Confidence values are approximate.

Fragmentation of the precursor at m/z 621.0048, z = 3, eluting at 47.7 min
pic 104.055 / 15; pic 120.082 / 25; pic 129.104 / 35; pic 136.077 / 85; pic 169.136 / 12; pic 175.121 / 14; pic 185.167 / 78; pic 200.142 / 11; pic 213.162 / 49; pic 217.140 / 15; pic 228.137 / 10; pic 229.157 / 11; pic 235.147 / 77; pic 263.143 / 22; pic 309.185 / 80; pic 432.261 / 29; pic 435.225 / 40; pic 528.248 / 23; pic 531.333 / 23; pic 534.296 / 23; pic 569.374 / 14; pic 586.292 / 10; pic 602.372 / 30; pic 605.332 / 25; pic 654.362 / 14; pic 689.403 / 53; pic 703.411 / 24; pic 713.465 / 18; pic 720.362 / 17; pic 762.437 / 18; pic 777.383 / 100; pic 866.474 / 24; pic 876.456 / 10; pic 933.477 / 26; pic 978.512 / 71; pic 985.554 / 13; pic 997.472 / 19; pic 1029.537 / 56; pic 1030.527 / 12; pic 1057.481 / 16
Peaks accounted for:
435.225: y4
534.296: y5 +V
605.332: y6 +A
720.362: y7 +D
777.383: y8 +G
876.456: y9 +V
933.477: y10 +G
569.374: b5
985.554: b9
129.104: y1-H2O
104.055: Imm-M
Top hit: IDKIVLN[Deamidated]MGVGDAVSNSK (strong, 85%)
Modifications: deamidation on N7; Formula: C79H137N21O28S; Calculated monoisotopic mass: 1859.9663 Da; Precursor mass error: +14.1 ppm; Intensity explained: 26%; Bond coverage: 8 of 17; Protein: Large ribosomal subunit protein uL5 (rplE, A0AB35G0G1); Residues: 32-49; Taxon: Leuconostoc gelidum

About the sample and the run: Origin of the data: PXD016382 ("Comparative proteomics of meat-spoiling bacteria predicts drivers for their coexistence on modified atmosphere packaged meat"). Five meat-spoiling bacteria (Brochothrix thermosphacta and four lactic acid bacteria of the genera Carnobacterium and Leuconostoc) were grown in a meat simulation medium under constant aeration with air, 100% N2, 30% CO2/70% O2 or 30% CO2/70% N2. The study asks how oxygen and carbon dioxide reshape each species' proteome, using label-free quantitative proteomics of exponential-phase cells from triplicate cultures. Recorded for this sample: material: bacterial cells; medium: meat simulation medium; time: exponential growth phase. Enzymatic digestion was performed using trypsin. MS/MS on Q Exactive HF-X, fragmentation by HCD.